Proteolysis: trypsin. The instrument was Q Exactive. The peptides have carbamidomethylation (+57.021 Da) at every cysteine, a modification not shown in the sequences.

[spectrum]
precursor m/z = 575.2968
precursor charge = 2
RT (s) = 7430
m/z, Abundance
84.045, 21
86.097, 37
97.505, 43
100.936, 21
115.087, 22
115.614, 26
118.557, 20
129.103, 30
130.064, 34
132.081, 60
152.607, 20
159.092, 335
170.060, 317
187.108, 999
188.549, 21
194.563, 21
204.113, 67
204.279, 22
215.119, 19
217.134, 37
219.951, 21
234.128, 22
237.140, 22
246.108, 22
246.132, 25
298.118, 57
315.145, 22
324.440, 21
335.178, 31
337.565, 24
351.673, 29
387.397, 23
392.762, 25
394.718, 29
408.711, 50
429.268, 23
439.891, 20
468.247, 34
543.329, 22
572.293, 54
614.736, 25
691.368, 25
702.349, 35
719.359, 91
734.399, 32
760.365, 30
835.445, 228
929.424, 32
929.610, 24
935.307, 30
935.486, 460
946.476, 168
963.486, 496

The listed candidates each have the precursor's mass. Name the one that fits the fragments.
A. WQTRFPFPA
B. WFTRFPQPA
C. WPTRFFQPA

Option A.

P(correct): 99%
Peak identities: Imm-Q-NH3 84.045, Imm-W 159.092, y2 187.108, b2-NH3 298.118, b2 315.145, b5-NH3++ 351.673, b6++ 408.711, b4 572.293, a5 691.368, b5 719.359, y6 734.399, y7 835.445, a7 935.486, y8-NH3 946.476, b7 963.486